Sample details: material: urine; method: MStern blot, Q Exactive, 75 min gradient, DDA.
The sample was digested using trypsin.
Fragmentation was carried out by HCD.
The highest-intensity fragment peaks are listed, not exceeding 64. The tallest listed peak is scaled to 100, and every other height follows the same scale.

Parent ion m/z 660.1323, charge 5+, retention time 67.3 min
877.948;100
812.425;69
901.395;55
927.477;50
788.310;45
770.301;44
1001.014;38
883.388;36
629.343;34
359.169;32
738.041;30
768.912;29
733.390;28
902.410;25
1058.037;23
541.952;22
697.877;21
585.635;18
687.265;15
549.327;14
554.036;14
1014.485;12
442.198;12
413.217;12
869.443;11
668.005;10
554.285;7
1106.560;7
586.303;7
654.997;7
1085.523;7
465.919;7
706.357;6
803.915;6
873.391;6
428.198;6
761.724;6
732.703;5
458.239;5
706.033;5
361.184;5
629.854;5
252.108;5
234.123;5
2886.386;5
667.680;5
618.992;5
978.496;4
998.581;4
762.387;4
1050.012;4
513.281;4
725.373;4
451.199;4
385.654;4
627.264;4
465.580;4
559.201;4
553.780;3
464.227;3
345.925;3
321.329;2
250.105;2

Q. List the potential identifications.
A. GGHFC(cam)GATLIAPNFVMSAAHC(cam)VANVNVRAVR
Confidence in the match: very high
Runners-up: none found

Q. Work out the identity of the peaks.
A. 252.108 b3; 359.169 int PNF; 361.184 int NFV; 385.654 b8-H2O^2; 442.198 b9-H2O^2; 451.199 b9^2; 458.239 int PNFV; 465.580 y12^3; 541.952 y15^3; 549.327 y10^2; 559.201 b5; 585.635 y16^3; 629.343 y11^2; 667.680 y18^3; 687.265 b7; 697.877 y12^2; 733.390 y13^2; 738.041 y20^3; 761.724 y21^3; 768.912 y14^2; 770.301 b8-H2O; 788.310 b8; 803.915 y15-NH3^2; 812.425 y15^2; 869.443 y16-NH3^2; 877.948 y16^2; 883.388 b9-H2O; 901.395 b9; 927.477 y17^2; 998.581 y9; 1001.014 y18^2; 1014.485 b10; 1058.037 y19^2; 1085.523 b11; 1106.560 y20^2